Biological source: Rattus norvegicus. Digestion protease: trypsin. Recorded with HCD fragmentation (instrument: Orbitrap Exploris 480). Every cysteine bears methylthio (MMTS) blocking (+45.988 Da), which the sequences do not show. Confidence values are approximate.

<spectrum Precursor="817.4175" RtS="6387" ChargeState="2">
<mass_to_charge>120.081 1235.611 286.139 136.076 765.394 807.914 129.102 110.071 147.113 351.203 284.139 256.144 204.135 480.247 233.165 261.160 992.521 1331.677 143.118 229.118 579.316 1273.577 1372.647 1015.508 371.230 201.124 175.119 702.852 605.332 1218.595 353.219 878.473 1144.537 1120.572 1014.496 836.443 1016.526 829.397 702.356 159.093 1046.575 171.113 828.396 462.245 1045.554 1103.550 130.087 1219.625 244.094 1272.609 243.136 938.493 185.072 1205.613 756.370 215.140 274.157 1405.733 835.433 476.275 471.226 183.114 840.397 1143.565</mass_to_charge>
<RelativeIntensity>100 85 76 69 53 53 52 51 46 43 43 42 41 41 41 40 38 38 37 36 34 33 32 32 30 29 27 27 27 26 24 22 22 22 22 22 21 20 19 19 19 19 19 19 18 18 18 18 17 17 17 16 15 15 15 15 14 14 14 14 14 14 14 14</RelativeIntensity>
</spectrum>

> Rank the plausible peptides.
LDGIDQNLWVEFGK
P(correct): 0.99

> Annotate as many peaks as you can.
120.081,Imm-F
1235.611,y10
286.139,b3
765.394,y6
129.102,y1-H2O
147.113,y1
351.203,y3
204.135,y2
480.247,y4
992.521,y8
1331.677,y11-NH3
143.118,int GI-CO
229.118,b2
579.316,y5
201.124,a2
1218.595,y10-NH3
878.473,y7
1120.572,y9
159.093,Imm-W
171.113,int GI
1103.550,y9-NH3
130.087,y1-NH3
244.094,int DQ

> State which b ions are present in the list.
b2 and b3.

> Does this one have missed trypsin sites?
The peptide contains none.